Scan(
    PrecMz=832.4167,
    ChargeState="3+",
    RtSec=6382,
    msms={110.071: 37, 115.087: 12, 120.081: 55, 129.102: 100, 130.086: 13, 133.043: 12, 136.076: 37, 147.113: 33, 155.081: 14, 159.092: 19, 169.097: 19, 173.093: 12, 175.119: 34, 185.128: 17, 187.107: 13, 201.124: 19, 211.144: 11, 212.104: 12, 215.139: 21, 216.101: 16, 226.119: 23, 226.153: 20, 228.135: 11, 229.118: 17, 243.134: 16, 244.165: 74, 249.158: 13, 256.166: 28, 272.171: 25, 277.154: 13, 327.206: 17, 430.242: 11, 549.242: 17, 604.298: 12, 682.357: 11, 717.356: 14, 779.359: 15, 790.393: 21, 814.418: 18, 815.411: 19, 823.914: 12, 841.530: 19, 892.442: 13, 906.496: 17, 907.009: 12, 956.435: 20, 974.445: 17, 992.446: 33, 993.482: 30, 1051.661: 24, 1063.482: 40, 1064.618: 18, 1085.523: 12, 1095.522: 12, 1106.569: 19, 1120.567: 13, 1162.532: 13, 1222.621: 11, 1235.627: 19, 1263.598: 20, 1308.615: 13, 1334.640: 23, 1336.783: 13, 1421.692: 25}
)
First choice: AALAATLEEYKATVASDQIEMNR
Probability: 0.90
Other possibilities: none
Chemical formula: C106H175N29O38S
Source protein: Cytospin-A (Specc1l, Q2KN98)
Position in protein: 557-579
Organism: Mus musculus
Neutral mass: 2494.228 Da
Peak labels: 115.087: a2, 136.076: Imm-Y, 175.119: y1, 256.166: b3, 327.206: b4, 549.242: y4, 790.393: y6, 974.445: y8-H2O, 992.446: y8, 1063.482: y9, 1095.522: b21-NH3++, 1120.567: y20++, 1263.598: y11, 1334.640: y12

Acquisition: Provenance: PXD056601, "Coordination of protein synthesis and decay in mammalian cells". Species: Mus musculus. Proteins were digested with trypsin. Measured on Orbitrap Exploris 480 (HCD).